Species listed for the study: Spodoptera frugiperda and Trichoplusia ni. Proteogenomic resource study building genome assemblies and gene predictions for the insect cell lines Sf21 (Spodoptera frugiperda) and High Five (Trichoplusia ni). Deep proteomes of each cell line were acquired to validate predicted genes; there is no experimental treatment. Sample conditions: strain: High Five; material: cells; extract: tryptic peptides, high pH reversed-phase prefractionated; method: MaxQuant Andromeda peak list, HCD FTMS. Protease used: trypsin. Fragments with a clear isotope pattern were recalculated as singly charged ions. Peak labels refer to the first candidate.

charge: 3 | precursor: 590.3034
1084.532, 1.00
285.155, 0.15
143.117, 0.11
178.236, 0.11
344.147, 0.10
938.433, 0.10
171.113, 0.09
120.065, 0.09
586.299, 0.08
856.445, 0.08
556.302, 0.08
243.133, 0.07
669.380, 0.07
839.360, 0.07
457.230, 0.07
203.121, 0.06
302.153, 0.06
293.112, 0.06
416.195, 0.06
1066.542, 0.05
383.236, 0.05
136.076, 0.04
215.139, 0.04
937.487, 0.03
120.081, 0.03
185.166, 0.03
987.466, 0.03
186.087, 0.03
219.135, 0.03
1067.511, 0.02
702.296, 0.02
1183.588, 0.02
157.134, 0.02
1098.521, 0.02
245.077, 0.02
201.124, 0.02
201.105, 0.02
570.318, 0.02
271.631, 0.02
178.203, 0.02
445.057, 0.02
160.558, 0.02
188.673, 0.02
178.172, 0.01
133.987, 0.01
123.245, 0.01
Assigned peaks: 383.236 y3+ | 856.445 y7+ | 987.466 y8+ | 1084.532 y9+ | 1183.588 y10+ | 171.113 b2+ | 302.153 b3+ | 586.299 b6+ | 1067.511 y9-NH3+ | 143.117 a2+ | 186.087 internal NA | 285.155 internal VNA | 416.195 internal AMVN | 702.296 internal PMNMLD
Proposed peptide: VAMVNAVPMNMLDHVK
How sure: fairly confident
Other contenders: n/a
Modified residues: none
Error: +2.8 ppm
Backbone bonds with an ion: 7 of 15
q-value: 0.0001
Residues whose order the peaks leave open: V1-A2, V4-A6, N10-D13, H14-K16